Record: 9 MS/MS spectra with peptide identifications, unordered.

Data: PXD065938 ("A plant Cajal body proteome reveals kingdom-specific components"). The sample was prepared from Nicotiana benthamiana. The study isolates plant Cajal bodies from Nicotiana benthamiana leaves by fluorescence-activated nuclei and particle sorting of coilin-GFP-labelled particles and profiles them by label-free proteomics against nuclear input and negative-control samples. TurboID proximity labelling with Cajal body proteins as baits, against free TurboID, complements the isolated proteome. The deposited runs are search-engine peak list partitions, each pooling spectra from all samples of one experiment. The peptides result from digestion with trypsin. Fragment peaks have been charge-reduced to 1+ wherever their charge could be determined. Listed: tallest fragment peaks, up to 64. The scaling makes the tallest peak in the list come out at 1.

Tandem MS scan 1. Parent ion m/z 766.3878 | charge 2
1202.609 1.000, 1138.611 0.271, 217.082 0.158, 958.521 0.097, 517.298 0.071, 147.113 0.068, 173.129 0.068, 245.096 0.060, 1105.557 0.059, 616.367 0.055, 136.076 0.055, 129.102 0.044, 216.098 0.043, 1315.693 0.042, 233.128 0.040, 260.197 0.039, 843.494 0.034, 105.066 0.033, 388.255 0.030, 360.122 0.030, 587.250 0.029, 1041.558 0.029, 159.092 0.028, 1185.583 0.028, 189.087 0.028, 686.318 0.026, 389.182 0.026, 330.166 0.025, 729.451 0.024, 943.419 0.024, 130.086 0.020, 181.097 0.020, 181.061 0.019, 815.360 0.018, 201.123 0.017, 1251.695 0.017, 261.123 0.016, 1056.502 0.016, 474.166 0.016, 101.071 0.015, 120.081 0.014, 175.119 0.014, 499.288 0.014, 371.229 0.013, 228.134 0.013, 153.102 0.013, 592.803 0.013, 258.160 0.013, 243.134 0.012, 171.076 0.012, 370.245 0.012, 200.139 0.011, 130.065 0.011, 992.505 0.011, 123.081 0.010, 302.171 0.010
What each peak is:
y1 +K	147.113
y2 +L	260.197
y3 +Q	388.255
y4 +E	517.298
y5 +V	616.367
y6 +L	729.451
y7 +N	843.494
y8 +D	958.521
y9 +M(+15.99)	1105.557
y10 +P	1202.609
y11 +I	1315.693
b2 +TD	217.082
b3 +I	330.166
y1-H2O	129.102
y1-NH3	130.086
y3-H2O	370.245
y3-NH3	371.229
y4-H2O	499.288
y9-CH4SO	1041.558
y10-CH4SO	1138.611
y10-NH3	1185.583
y10-H2O++	592.803
y11-CH4SO	1251.695
a2	189.087
a3	302.171
int. NL-CO	200.139
int. NL	228.134
int. PM(+15.99)	245.096
int. PM(+15.99)D	360.122
int. PM(+15.99)DN	474.166
int. PM(+15.99)DNL	587.250
int. PM(+15.99)DNLV	686.318
imm(Q)	101.071
Top candidate: TDIPM(+15.99)DNLVEQLK (99%)
Precursor error: +0.7 ppm
Bonds covered: 11 of 12

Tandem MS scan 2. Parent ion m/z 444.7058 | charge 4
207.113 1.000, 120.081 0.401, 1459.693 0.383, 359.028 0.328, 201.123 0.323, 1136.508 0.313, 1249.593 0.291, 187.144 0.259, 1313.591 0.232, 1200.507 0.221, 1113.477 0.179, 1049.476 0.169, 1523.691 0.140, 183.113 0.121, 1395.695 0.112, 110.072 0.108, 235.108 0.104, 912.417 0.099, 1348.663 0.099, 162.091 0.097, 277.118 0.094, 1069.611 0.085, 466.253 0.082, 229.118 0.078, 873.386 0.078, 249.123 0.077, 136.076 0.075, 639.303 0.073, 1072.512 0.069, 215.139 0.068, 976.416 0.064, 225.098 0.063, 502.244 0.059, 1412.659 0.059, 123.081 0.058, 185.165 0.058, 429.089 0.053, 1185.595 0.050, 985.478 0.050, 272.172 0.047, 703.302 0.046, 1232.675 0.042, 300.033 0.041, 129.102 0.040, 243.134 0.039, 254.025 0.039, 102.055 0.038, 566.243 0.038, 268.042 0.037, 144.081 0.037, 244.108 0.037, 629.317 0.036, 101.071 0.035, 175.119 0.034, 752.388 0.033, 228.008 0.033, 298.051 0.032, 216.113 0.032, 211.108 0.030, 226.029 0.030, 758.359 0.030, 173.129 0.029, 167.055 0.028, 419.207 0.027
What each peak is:
y1 +R	175.119
y2 +P	272.172
y3 +M(+15.99)	419.207
y4 +M(+15.99)	566.243
y5 +H	703.302
y7 +C(+57.02)L	976.416
y8 +H	1113.477
y9 +S	1200.507
y10 +L	1313.591
y11 +V	1412.659
b2 +SF	235.108
y4-CH4SO	502.244
y5-CH4SO	639.303
y6-CH4SO	752.388
y7-CH4SO	912.417
y8-CH4SO	1049.476
y9-CH4SO	1136.508
y10-CH4SO	1249.593
y11-CH4SO	1348.663
y12-H2O	1523.691
a2	207.113
imm(E)	102.055
imm(H)	110.072
imm(F)	120.081
Top candidate: SFEVLSHC(+57.02)LHM(+15.99)M(+15.99)PR (99%)
Precursor error: -0.7 ppm
Bonds covered: 11 of 13

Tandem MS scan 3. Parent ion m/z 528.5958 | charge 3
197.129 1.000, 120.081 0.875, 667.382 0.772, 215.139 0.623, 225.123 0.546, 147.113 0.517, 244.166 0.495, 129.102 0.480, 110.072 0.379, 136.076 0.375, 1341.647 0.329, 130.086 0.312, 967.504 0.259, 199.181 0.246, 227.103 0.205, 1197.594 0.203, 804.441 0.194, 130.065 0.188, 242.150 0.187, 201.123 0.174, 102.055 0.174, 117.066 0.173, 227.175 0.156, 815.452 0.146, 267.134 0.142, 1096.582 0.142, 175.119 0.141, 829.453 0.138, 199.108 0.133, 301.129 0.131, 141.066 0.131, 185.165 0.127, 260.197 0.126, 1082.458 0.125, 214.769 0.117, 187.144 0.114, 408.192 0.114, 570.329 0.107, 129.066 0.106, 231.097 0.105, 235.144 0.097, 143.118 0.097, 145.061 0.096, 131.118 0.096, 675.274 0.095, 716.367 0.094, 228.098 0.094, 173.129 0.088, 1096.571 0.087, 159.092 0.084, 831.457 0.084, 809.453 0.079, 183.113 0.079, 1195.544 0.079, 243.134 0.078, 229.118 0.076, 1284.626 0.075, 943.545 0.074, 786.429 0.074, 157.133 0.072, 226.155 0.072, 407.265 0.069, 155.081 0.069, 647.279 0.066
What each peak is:
y1 +K	147.113
y2 +I	260.197
y3 +F	407.265
y4 +Y	570.329
y5 +P	667.382
y6 +H	804.441
y7 +Y	967.504
y9 +TE	1197.594
y10 +S	1284.626
y11 +G	1341.647
b2 +EL	243.134
y1-H2O	129.102
y1-NH3	130.086
b2-H2O	225.123
a1	102.055
a2	215.139
int. GS-CO	117.066
int. GS	145.061
int. TE	231.097
int. YH	301.129
int. PYF	408.192
imm(H)	110.072
imm(F)	120.081
imm(Y)	136.076
Top candidate: ELGSTEYHPYFIK (99%)
Precursor error: -0.7 ppm
Bonds covered: 10 of 12

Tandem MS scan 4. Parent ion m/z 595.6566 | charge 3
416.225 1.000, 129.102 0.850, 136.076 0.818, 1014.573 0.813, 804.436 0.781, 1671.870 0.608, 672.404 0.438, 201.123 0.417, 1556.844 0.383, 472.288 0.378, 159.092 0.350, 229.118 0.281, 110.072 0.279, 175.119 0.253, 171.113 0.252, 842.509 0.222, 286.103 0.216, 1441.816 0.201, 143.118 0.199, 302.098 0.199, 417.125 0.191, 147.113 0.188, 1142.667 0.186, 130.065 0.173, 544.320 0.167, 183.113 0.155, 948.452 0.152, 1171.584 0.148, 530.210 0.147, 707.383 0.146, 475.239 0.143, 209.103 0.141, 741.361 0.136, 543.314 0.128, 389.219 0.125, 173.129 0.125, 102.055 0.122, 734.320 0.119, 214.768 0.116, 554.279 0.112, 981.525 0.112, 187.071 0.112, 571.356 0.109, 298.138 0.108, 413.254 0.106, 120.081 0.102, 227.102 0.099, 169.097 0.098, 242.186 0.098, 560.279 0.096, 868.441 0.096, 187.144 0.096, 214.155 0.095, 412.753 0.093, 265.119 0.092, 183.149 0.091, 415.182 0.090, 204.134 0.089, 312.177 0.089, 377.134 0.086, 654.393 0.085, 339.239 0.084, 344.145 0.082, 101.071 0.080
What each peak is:
y1 +R	175.119
y4 +PGS	416.225
y5 +K	544.320
y6 +Y	707.383
y7 +P	804.436
y9 +PI	1014.573
y10 +K	1142.667
y13 +GEI	1441.816
y14 +D	1556.844
y15 +D	1671.870
b2 +ID	229.118
b3 +D	344.145
b5 +GE	530.210
b8 +IKP	868.441
b9 +I	981.525
a2	201.123
int. GE	187.071
int. IK	242.186
int. DGE	302.098
int. IKP	339.239
int. PYK	389.219
int. DGEI	415.182
int. DDGE	417.125
imm(E)	102.055
imm(Y)	136.076
Top candidate: IDDGEIKPIPYKPGSR (99%)
Precursor error: +0.6 ppm
Bonds covered: 12 of 15

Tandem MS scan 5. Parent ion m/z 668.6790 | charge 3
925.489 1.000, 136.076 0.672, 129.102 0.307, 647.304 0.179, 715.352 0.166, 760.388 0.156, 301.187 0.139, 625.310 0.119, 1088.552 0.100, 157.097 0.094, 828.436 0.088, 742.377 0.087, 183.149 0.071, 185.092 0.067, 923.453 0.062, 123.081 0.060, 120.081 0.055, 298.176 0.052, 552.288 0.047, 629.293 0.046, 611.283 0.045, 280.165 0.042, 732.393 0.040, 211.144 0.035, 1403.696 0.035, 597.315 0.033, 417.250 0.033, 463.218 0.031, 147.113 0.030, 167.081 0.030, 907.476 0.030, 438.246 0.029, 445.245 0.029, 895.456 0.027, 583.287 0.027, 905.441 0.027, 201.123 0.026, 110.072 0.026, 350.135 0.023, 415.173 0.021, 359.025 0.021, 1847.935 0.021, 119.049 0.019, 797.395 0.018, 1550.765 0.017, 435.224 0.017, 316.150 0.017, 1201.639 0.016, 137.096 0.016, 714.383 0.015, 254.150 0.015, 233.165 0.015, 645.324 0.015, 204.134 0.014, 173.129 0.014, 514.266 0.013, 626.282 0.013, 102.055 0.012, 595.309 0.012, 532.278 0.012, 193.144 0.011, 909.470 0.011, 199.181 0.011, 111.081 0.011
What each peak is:
y1 +K	147.113
y2 +G	204.134
y3 +P	301.187
y4 +H	438.246
y5 +N	552.288
y6 +Y	715.352
y7 +L	828.436
y8 +P	925.489
y9 +Y	1088.552
y10 +L	1201.639
y12 +SD	1403.696
y13 +F	1550.765
y16 +PSL	1847.935
b2 +GV	157.097
b3 +P	254.150
a2	129.102
int. PS-H2O	167.081
int. SL-CO	173.129
int. PL-CO	183.149
int. PS	185.092
int. SL	201.123
int. PL	211.144
int. PSL-H2O	280.165
int. PSL	298.176
int. SDL	316.150
int. FSD	350.135
int. YNH	415.173
int. SLFS	435.224
int. PSLF	445.245
int. LFSD	463.218
int. PSLFS	532.278
int. PLYNH	625.310
int. PSLFSD	647.304
imm(H)	110.072
imm(F)	120.081
imm(Y)	136.076
Top candidate: GVPSLFSDLYPLYNHPGK (99%)
Precursor error: -0.0 ppm
Bonds covered: 14 of 17

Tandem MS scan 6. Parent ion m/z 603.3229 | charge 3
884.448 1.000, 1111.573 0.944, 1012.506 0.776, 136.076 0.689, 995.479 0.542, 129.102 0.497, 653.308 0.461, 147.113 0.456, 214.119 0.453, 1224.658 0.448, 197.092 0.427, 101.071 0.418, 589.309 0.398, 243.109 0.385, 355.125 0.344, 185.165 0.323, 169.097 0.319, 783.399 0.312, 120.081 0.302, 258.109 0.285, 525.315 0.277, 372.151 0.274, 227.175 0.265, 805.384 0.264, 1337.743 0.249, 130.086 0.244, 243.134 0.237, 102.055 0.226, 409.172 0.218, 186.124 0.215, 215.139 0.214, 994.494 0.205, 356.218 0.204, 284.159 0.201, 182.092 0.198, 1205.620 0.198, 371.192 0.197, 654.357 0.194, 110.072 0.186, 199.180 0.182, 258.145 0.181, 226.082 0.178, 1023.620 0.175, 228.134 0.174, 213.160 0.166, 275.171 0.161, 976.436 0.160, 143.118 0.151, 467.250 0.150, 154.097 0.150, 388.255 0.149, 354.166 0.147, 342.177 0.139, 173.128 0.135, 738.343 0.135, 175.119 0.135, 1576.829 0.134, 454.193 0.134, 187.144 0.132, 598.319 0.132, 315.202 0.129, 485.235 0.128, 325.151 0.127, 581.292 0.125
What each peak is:
y1 +K	147.113
y2 +Q	275.171
y3 +L	388.255
y4 +H	525.315
y5 +E	654.357
y6 +E	783.399
y7 +T	884.448
y8 +Q	1012.506
y9 +V	1111.573
y10 +L	1224.658
y11 +L	1337.743
b2 +VN	214.119
b3 +Q	342.177
y1-H2O	129.102
y1-NH3	130.086
y2-NH3	258.145
y8-H2O	994.494
y8-NH3	995.479
y13-H2O	1576.829
b2-NH3	197.092
b3-NH3	325.151
b4-NH3	454.193
a2	186.124
int. LV-CO	185.165
int. LL-CO	199.180
int. LV	213.160
int. EL-CO	215.139
int. LL	227.175
int. VQ	228.134
int. NQ	243.109
int. EL	243.134
int. QE	258.109
int. ELL	356.218
int. QEL	371.192
int. NQE	372.151
int. NQEL	485.235
imm(Q)	101.071
imm(E)	102.055
imm(H)	110.072
Top candidate: VNQELLVQTEEHLQK (99%)
Precursor error: -0.4 ppm
Bonds covered: 13 of 14

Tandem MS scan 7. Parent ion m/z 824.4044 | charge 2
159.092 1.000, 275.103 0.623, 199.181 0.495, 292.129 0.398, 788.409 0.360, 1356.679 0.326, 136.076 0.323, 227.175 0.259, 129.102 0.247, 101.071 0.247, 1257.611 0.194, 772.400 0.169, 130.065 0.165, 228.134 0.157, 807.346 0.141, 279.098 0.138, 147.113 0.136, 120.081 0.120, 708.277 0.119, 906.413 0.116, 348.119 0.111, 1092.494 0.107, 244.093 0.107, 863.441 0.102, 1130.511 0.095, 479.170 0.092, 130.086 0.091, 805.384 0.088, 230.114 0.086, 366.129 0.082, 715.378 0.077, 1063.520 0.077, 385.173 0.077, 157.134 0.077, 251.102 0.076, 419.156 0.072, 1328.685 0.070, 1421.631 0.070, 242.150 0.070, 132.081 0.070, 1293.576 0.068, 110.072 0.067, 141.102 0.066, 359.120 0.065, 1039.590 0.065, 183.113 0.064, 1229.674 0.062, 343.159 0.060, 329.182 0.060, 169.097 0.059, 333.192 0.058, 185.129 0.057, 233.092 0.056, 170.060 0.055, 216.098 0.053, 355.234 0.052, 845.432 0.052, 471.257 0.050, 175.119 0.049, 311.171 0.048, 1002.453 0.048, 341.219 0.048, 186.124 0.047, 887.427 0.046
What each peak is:
y2 +WS	292.129
y9	1063.520
y11 +DD	1293.576
y12 +Q	1421.631
b2 +LL	227.175
b3 +Q	355.234
b11	1257.611
b12 +V	1356.679
a2	199.181
a12	1328.685
int. ENV	343.159
int. QDD	359.120
int. KENV	471.257
int. PFKENV	715.378
imm(Q)	101.071
imm(F)	120.081
imm(W)	159.092
Top candidate: LLQDDGPFKENVWS (90%)
Precursor error: +0.1 ppm
Bonds covered: 5 of 13

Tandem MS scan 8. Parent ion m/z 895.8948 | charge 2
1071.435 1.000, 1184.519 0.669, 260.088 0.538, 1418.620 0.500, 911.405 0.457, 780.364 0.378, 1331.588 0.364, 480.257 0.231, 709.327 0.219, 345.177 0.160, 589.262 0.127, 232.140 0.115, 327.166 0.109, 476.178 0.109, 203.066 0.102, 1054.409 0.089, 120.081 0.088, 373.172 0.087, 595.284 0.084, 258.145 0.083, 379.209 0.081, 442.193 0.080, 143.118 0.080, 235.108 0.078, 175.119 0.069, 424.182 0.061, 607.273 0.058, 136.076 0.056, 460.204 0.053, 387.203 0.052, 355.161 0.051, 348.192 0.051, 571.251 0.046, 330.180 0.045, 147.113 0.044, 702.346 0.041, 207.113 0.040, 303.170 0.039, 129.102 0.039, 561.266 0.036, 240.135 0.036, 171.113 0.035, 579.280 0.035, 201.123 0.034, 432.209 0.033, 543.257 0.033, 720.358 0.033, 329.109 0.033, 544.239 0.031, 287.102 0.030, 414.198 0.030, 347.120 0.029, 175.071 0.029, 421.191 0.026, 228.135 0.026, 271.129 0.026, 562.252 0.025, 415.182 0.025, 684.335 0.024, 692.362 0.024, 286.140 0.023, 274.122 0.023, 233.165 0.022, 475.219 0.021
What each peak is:
y1 +R	175.119
y2 +G	232.140
y3 +F	379.209
y4 +T	480.257
y5 +D	595.284
y6 +N	709.327
y7 +A	780.364
y8 +M	911.405
y9 +C(+57.02)	1071.435
y10 +L	1184.519
y11 +F	1331.588
y12 +S	1418.620
b2 +SD	203.066
b3 +G	260.088
b4 +L	373.172
b5 +S	460.204
b6 +F	607.273
b7 +L	720.358
y9-NH3	1054.409
b4-H2O	355.161
b5-H2O	442.193
b6-H2O	589.262
b7-H2O	702.346
a2	175.071
a4	345.177
a5	432.209
a6	579.280
a7	692.362
int. GL-CO	143.118
int. GL	171.113
int. LS	201.123
int. SF-CO	207.113
int. SF	235.108
int. GLS-H2O	240.135
int. GLS	258.145
int. LC(+57.02)	274.122
int. DGL	286.140
int. LSF-H2O	330.180
int. LSF	348.192
int. FLC(+57.02)	421.191
imm(F)	120.081
Top candidate: SDGLSFLC(+57.02)MANDTFGR (99%)
Precursor error: -0.7 ppm
Bonds covered: 14 of 15

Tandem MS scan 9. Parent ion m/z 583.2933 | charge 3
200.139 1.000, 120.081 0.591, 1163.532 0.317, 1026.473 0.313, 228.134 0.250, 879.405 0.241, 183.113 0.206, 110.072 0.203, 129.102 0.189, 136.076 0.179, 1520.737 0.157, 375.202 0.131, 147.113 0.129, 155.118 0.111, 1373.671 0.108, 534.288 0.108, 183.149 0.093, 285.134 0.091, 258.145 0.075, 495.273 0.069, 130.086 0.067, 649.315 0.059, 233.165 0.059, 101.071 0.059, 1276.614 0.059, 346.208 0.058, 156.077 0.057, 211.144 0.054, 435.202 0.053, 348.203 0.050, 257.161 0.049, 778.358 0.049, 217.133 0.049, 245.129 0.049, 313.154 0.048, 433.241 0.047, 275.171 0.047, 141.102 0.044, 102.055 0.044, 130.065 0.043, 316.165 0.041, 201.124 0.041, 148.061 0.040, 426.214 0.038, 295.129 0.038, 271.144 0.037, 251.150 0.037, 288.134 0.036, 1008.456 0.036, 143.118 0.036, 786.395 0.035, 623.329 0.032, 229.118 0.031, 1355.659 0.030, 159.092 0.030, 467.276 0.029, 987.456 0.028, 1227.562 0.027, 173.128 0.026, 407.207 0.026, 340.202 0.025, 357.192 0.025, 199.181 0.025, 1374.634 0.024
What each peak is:
y1 +K	147.113
y2 +Q	275.171
y3 +A	346.208
y4 +S	433.241
y5 +T	534.288
y6 +D	649.315
y7 +E	778.358
y8 +T	879.405
y9 +F	1026.473
y10 +H	1163.532
y11 +I	1276.614
y12 +P	1373.671
y13 +F	1520.737
b2 +NL	228.134
b3 +F	375.202
y1-H2O	129.102
y1-NH3	130.086
y2-H2O	257.161
y2-NH3	258.145
y9-H2O	1008.456
y12-H2O	1355.659
b3-H2O	357.192
a2	200.139
int. PI-CO	183.149
int. PI	211.144
int. FP-CO	217.133
int. FP	245.129
int. IH	251.150
int. HF	285.134
int. PIH	348.203
int. FPIH	495.273
imm(Q)	101.071
imm(E)	102.055
imm(H)	110.072
imm(F)	120.081
Top candidate: NLFPIHFTEDTSAQK (99%)
Precursor error: +0.2 ppm
Bonds covered: 13 of 14